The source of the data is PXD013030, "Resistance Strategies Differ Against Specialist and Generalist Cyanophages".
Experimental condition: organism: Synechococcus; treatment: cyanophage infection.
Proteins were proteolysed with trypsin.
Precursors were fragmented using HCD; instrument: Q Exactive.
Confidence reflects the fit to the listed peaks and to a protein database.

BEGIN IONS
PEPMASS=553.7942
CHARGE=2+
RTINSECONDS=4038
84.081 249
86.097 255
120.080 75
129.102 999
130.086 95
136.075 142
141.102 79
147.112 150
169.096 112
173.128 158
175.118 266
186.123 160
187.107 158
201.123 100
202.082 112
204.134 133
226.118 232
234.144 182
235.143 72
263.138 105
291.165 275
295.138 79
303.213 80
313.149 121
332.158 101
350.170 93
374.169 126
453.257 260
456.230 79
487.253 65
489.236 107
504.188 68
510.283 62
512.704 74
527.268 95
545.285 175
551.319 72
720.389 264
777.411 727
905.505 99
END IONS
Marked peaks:
| m/z | ion |
|---|---|
| 204.134 | y1 |
| 291.165 | y2 |
| 551.319 | y4 |
| 777.411 | y6 |
| 905.505 | y7 |
| 453.257 | y7 2+ |
| 510.283 | y8 2+ |
| 202.082 | b2 |
| 186.123 | y1-H2O |
| 187.107 | y1-NH3 |
| 313.149 | b3-NH3 |
| 545.285 | parent-NH3 2+ |
| 374.169 | int(PEF) |
| 487.253 | int(PEFI) |
| 84.081 | immonium K-NH3 |
| 86.097 | immonium L/I |
| 120.080 | immonium F |
Top candidate: SNKPEFISK[+57.0215] - possible, 55%; SNKPE[+57.0215]FISK - unlikely, 10%; none of these - unlikely, 35%
These differ only in where the modification sits.